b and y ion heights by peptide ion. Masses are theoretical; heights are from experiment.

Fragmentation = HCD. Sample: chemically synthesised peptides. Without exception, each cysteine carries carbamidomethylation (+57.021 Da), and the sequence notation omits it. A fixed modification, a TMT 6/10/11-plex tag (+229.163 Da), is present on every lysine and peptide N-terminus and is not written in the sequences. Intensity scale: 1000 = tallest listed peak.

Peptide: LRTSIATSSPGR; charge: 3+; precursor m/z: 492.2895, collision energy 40
165.100   105 "y3 2+"
175.119   1000 "y1"
208.616   26 "y4 2+"
232.140   92 "y2"
250.181   382 "b2 2+"
300.705   92 "b3 2+"
302.656   26 "y6 2+"
329.193   684 "y3"
343.254   171 "b1"
344.221   395 "b4 2+"
400.763   237 "b5 2+"
416.225   487 "y4"
436.282   355 "b6 2+"
486.806   408 "b7 2+"
488.757   105 "y10 2+"
503.257   921 "y5"
530.322   526 "b8 2+"
566.807   53 "y11 2+"
573.838   421 "b9 2+"
604.305   908 "y6"
622.364   26 "b10 2+"
650.875   211 "b11 2+"
675.342   895 "y7"
687.435   53 "b4"
788.426   118 "y8"
800.519   53 "b5"
871.556   53 "b6"
875.458   132 "y9"
972.604   26 "b7"
976.506   105 "y10"
1059.636   26 "b8"
1146.668   26 "b9"

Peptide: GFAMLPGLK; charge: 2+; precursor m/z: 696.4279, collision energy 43
287.192   310 "b1"
322.221   10 "y4 2+"
376.276   700 "y1"
434.260   390 "b2"
489.360   90 "y2"
505.297   890 "b3"
546.381   140 "y3"
636.338   920 "b4"
643.434   1000 "y4"
749.422   320 "b5"
756.518   100 "y5"
903.496   50 "b7"
958.596   20 "y7"

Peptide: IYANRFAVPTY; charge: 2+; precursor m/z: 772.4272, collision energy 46
182.081   181 "y1"
283.129   470 "y2"
343.254   916 "b1"
380.182   205 "y3"
424.253   434 "b5 2+"
497.787   120 "b6 2+"
506.318   1000 "b2"
533.306   108 "b7 2+"
577.355   675 "b3"
631.366   72 "b9 2+"
691.398   506 "b4"
847.499   108 "b5"
853.457   36 "y7"
994.567   84 "b6"
1038.537   145 "y9"
1065.604   96 "b7"
1201.600   60 "y10"

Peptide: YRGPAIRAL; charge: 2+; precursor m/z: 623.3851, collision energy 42
132.102   219 "y1"
203.139   266 "y2"
352.208   47 "b4 2+"
359.240   172 "y3"
387.727   297 "b5 2+"
393.234   391 "b1"
427.272   188 "y8 2+"
444.269   188 "b6 2+"
472.324   47 "y4"
522.319   1000 "b7 2+"
543.361   47 "y5"
549.335   578 "b2"
557.838   250 "b8 2+"
606.356   188 "b3"
640.414   312 "y6"
697.436   922 "y7"
703.409   62 "b4"
774.446   234 "b5"
853.537   125 "y8"
887.530   375 "b6"
1043.631   78 "b7"

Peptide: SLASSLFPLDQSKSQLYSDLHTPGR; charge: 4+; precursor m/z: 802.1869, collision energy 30
175.119   81 "y1"
284.154   54 "y5 2+"
329.193   243 "y3"
340.696   54 "y6 2+"
398.209   27 "y7 2+"
430.241   135 "y4"
441.725   27 "y8 2+"
501.323   27 "b3"
523.257   27 "y9 2+"
567.300   162 "y5"
588.355   27 "b4"
649.348   54 "y15 3+"
675.387   432 "b5"
680.384   108 "y6"
725.385   54 "y17 3+"
757.736   541 "y18 3+"
788.472   973 "b6"
795.411   108 "y7"
806.759   108 "y19 3+"
865.973   54 "y13 2+"
882.443   162 "y8"
909.489   189 "y14 2+"
926.169   54 "b21 3+"
935.540   676 "b7"
959.851   54 "b22 3+"
960.546   108 "b14 2+"
973.518   189 "y15 2+"
1024.575   81 "b15 2+"
1031.032   243 "y16 2+"
1045.506   189 "y9"
1081.117   81 "b16 2+"
1087.574   135 "y17 2+"
1136.100   1000 "y18 2+"
1158.590   108 "y10"
1209.634   81 "y19 2+"
1263.678   81 "b19 2+"
1373.681   27 "y12"

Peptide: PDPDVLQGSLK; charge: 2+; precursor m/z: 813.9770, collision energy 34
327.223   10 "b1"
376.276   220 "y1"
442.250   1000 "b2"
489.360   80 "y2"
576.392   80 "y3"
633.413   190 "y4"
654.330   330 "b4"
753.398   110 "b5"
761.472   110 "y5"
866.482   90 "b6"
874.556   110 "y6"
973.624   110 "y7"
994.541   50 "b7"
1051.562   30 "b8"
1088.651   20 "y8"
1138.594   40 "b9"
1185.704   330 "y9"
1251.678   30 "b10"
1300.731   20 "y10"

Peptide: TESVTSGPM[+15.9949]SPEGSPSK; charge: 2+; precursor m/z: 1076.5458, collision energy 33
331.218   170 "b1"
376.276   290 "y1"
460.260   340 "b2"
463.308   50 "y2"
547.292   520 "b3"
560.361   1000 "y3"
631.318   10 "y10 2+"
646.361   430 "b4"
647.393   260 "y4"
704.414   430 "y5"
747.409   370 "b5"
833.457   50 "y6"
834.441   280 "b6"
891.462   300 "b7"
930.509   630 "y7"
988.515   50 "b8"
1017.541   190 "y8"
1135.550   30 "b9"
1222.582   40 "b10"
1261.630   30 "y10"
1318.651   40 "y11"
1319.635   30 "b11"
1405.683   20 "y12"
1448.678   10 "b12"
1506.731   30 "y13"
1592.731   10 "b14"

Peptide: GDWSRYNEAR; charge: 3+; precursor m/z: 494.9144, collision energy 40
175.119   970 "y1"
246.156   900 "y2"
287.192   80 "b1"
375.199   120 "y3"
402.219   1000 "b2"
404.707   30 "y6 2+"
416.219   120 "b5 2+"
448.223   40 "y7 2+"
497.751   30 "b6 2+"
541.262   510 "y8 2+"
554.772   240 "b7 2+"
588.298   210 "b3"
598.776   20 "y9 2+"
619.294   250 "b8 2+"
652.305   380 "y5"
654.812   90 "b9 2+"
675.330   130 "b4"

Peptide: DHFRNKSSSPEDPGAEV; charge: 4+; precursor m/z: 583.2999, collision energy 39
118.086   140 "y1"
247.129   20 "y2"
345.197   110 "b1"
472.240   10 "y5"
477.602   10 "b8 3+"
482.256   20 "b2"
506.612   70 "b9 3+"
581.977   110 "b11 3+"
620.320   1000 "b12 3+"
652.671   70 "b13 3+"
662.667   30 "y16 3+"
671.678   230 "b14 3+"
695.357   30 "b15 3+"
759.415   20 "b9 2+"
872.463   30 "b11 2+"
929.976   110 "b12 2+"
1007.013   20 "b14 2+"

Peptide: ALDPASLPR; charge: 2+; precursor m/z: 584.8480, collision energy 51
175.119   350 "y1"
272.172   270 "y2"
301.207   550 "b1"
385.256   40 "y3"
414.291   260 "b2"
472.288   40 "y4"
529.318   1000 "b3"
626.371   80 "b4"
640.378   450 "y6"
697.408   110 "b5"
784.440   30 "b6"

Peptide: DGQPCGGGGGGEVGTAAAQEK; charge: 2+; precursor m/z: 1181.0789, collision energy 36
345.197   290 "b1"
376.276   370 "y1"
402.219   150 "b2"
505.318   180 "y2"
530.277   1000 "b3"
633.377   260 "y3"
704.414   320 "y4"
775.451   280 "y5"
787.361   90 "b5"
844.382   50 "b6"
846.488   200 "y6"
901.404   70 "b7"
916.444   260 "y18 2+"
947.536   90 "y7"
958.425   70 "b8"
1004.557   440 "y8"
1015.446   80 "b9"
1072.468   80 "b10"
1103.626   180 "y9"
1258.532   270 "b12"
1357.600   180 "b13"
1574.797   80 "y16"
1657.744   70 "b17"
1831.881   350 "y18"